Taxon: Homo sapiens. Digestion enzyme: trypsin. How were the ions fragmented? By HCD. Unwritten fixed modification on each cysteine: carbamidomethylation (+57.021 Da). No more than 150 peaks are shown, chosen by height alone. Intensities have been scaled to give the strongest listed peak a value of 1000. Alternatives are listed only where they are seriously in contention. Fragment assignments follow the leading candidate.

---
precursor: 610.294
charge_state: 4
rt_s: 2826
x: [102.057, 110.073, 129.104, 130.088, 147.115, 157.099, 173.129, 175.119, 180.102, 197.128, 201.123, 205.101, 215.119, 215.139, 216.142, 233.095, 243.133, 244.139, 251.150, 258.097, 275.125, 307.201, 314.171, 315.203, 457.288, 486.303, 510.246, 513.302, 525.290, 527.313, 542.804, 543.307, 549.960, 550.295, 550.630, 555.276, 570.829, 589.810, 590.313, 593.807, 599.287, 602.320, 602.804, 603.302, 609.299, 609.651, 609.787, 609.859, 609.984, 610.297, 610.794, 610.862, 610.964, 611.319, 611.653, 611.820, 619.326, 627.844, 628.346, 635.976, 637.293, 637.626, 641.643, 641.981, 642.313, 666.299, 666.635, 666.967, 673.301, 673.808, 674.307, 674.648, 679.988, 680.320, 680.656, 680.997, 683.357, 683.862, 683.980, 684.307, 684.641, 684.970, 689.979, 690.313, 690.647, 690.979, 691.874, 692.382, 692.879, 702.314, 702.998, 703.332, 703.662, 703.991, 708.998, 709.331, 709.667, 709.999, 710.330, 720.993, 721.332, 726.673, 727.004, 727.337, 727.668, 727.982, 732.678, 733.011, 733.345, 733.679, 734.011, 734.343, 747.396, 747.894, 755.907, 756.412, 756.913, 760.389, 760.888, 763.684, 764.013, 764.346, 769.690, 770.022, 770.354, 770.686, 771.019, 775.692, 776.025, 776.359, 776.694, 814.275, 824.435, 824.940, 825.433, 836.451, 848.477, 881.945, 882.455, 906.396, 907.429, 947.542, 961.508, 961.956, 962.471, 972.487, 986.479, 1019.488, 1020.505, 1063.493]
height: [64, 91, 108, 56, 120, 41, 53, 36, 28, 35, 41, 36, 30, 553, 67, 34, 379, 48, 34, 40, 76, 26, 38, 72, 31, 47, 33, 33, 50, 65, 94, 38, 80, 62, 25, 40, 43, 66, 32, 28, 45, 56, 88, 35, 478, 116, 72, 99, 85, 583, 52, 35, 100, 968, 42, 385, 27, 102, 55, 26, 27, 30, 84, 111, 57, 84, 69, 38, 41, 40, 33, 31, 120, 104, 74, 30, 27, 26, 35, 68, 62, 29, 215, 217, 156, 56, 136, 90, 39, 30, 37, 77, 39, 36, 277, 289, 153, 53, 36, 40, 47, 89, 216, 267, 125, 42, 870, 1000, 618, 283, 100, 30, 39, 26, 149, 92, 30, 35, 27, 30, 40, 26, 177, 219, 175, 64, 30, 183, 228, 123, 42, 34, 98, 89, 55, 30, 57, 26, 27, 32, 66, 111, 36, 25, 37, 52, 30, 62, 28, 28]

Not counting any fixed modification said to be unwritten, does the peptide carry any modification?
No modifications to list.

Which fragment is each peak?
- H immonium, 110.073
- y1-NH3, 130.088
- y1, 147.115
- a2, 215.139
- a2 isotope, 216.142
- b2, 243.133
- b2 isotope, 244.139
- y5 2+, 307.201
- b3, 314.171
- y4, 457.288
- y9 2+, 527.313
- y14 3+, 549.960
- y14 3+ isotope, 550.295
- y14 3+ 2nd isotope, 550.630
- y10 2+, 570.829
- y11 2+, 627.844
- y11 2+ isotope, 628.346
- y16 3+, 641.643
- y16 3+ isotope, 641.981
- y16 3+ 2nd isotope, 642.313
- y17 3+, 679.988
- y17 3+ isotope, 680.320
- y17 3+ 2nd isotope, 680.656
- y12-NH3 2+, 683.357
- y12-NH3 2+ isotope, 683.862
- y12 2+, 691.874
- y12 2+ isotope, 692.382
- y12 2+ 2nd isotope, 692.879
- y18 3+, 708.998
- y18 3+ isotope, 709.331
- y18 3+ 2nd isotope, 709.667
- y18 3+ 3rd isotope, 709.999
- y19 3+, 732.678
- y19 3+ isotope, 733.011
- y19 3+ 2nd isotope, 733.345
- y19 3+ 3rd isotope, 733.679
- y13-NH3 2+, 747.396
- y13-NH3 2+ isotope, 747.894
- y13 2+, 755.907
- y13 2+ isotope, 756.412
- y13 2+ 2nd isotope, 756.913
- y20 3+, 775.692
- y20 3+ isotope, 776.025
- y20 3+ 2nd isotope, 776.359
- y20 3+ 3rd isotope, 776.694
- y14 2+, 824.435
- y14 2+ isotope, 824.940
- y15 2+, 881.945
- y15 2+ isotope, 882.455
- y16 2+, 961.956
- y17 2+, 1019.488

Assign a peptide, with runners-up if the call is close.
LEASDCDHQQNSPTLERPGRK
Confidence: near certain
Competing matches: none

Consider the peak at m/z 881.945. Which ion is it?
m/z 881.945: y15 2+, the last 15 residues (DHQQNSPTLERPGRK), charge 2+.

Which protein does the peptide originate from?
Nicotinamide/nicotinic acid mononucleotide adenylyltransferase 1 (NMNAT1, Q9HAN9), residues 106 to 126.

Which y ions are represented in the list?
y1, y4, y5, y9, y10, y11, y12, y13, y14, y15, y16, y17, y18, y19 and y20.